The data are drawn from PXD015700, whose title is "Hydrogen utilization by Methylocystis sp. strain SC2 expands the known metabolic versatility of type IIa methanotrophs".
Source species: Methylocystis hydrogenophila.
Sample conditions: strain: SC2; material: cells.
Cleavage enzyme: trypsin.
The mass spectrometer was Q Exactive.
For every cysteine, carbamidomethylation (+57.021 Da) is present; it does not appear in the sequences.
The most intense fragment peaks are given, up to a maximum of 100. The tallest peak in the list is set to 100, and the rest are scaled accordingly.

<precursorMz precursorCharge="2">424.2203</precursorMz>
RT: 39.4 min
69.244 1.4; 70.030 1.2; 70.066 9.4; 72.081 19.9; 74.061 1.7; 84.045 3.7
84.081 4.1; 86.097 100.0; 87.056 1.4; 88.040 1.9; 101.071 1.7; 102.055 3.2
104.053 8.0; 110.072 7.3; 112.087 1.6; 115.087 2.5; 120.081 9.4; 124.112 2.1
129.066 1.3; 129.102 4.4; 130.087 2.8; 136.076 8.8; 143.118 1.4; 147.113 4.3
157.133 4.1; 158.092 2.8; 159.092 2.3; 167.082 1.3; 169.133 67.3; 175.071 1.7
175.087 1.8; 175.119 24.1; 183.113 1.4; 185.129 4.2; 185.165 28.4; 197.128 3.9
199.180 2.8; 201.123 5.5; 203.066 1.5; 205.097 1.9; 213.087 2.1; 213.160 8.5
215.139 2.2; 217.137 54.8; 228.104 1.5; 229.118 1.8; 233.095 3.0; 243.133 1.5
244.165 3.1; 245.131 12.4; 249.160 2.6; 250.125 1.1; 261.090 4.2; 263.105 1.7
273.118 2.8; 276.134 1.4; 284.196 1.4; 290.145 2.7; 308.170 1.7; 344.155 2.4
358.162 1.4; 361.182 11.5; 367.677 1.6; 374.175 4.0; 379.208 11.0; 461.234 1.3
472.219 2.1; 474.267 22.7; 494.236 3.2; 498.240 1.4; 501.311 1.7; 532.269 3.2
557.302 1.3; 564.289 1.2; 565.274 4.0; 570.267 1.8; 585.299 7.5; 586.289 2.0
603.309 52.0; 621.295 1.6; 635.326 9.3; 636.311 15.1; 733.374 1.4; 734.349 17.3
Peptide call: LMELADR
Confidence: secure
Could also be: nothing close
PTMs: none; Molecular formula: C35H62N10O12S; Calculated monoisotopic mass: 846.4269 Da; Precursor mass error: -1.1 ppm; Matched intensity: 55%; Bond coverage: 6 of 6; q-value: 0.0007; Precursor neutral mass: 846.426 Da; Residues whose order the peaks leave open: none
Assignments: 84.05: Imm-E-H2O, 86.10: Imm-L/I, 88.04: Imm-D, 102.06: Imm-E, 104.05: Imm-M, 112.09: Imm-R-NH3, 157.13: int. LA-CO, 158.09: y1-NH3, 175.12: y1, 185.13: int. LA, 215.14: int. EL-CO, 217.14: a2, 233.10: int. ME-CO, 243.13: int. EL, 245.13: b2, 261.09: int. ME, 273.12: y2-NH3, 290.15: y2, 344.16: y3-NH3, 361.18: y3, 367.68: y6(2+), 374.18: b3, 474.27: y4, 585.30: y5-H2O, 603.31: y5, 734.35: y6
Likely co-fragmented peptide: VIAANFGR (2+, m/z 424.24): 213.16: b2, 284.20: b3, 379.21: y3, 564.29: y5, 635.33: y6